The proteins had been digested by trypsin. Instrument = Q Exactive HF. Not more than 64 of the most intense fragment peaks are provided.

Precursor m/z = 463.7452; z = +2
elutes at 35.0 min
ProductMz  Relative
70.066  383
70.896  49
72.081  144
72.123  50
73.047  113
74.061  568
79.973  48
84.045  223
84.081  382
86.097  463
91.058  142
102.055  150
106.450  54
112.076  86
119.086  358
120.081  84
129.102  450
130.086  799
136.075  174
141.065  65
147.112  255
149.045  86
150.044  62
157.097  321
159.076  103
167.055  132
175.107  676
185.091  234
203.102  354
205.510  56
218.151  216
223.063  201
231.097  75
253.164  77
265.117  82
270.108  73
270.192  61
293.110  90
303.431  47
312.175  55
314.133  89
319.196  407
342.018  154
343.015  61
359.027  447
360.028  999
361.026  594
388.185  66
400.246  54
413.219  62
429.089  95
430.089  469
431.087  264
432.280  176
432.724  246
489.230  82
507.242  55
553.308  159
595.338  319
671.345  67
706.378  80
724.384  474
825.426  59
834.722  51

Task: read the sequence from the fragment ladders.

The neutral mass of the precursor (m/z 463.7452, 2+) is 925.476 Da.

Beginning at water plus a proton (19.018), read the y ions from the C-terminus:
y1 147.112: +128.094 = K
y2 218.151: +71.039 = A
y3 319.196: +101.045 = T
y4 432.280: +113.084 = L/I
y5 595.338: +163.058 = Y
y6 724.384: +129.046 = E
y7 825.426: +101.042 = T
From the end of the y ladder to the whole peptide (MH+): 101.06 = T

Assigned peptide TTEYLTAK, theoretical mass 925.476 Da. These steps cannot tell L from I.

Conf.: 99%
Fragment annotation: 74.061 is a1, 84.045 is immonium E-H2O, 84.081 is immonium K-NH3, 86.097 is immonium L/I, 102.055 is immonium E, 129.102 is y1-H2O, 130.086 is y1-NH3, 136.075 is immonium Y, 147.112 is y1, 175.107 is a2, 185.091 is b2-H2O, 203.102 is b2, 218.151 is y2, 314.133 is b3-H2O, 319.196 is y3, 413.219 is y7²⁺, 432.280 is y4, 507.242 is int TEYL, 595.338 is y5, 706.378 is y6-H2O, 724.384 is y6, 825.426 is y7